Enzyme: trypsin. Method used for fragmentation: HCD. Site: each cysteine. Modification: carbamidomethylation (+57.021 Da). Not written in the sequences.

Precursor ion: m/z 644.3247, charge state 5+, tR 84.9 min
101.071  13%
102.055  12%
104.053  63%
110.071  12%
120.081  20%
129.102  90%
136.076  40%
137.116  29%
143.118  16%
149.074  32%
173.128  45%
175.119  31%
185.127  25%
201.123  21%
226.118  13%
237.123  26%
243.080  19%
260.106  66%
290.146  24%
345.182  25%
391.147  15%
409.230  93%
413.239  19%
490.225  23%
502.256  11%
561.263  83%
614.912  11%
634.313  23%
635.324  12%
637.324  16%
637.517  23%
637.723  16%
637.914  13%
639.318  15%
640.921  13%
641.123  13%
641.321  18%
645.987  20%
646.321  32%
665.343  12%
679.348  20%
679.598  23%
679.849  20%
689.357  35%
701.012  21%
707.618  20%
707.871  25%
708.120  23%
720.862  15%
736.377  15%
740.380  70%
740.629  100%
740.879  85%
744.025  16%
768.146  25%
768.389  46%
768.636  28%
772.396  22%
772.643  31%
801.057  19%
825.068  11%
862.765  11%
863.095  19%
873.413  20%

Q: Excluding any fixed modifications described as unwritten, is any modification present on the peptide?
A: None.

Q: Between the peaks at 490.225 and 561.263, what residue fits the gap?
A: With a residue mass of 71.037, alanine (A) matches the gap of 71.038.

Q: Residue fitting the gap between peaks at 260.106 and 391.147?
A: The difference is 131.041, which corresponds to methionine (M), residue mass 131.040.

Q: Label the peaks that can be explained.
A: 101.071 (immonium Q) | 102.055 (immonium E) | 104.053 (immonium M) | 175.119 (y1) | 243.080 (b2-NH3) | 260.106 (b2) | 290.146 (y2) | 345.182 (y6^2+) | 391.147 (b3) | 409.230 (y7^2+) | 490.225 (y4) | 561.263 (y5) | 639.318 (y17^3+) | 640.921 (p-NH3^5+) | 641.123 (p-NH3^5+ isotope) | 641.321 (p-NH3^5+ 2nd isotope) | 689.357 (y6) | 701.012 (y19^3+) | 744.025 (y20^3+) | 801.057 (b21^3+) | 825.068 (y22^3+) | 862.765 (y23^3+) | 863.095 (y23^3+ isotope)

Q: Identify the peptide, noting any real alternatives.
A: MQMLKLDKENALDRAEQAEADKKAAEDR, 0.99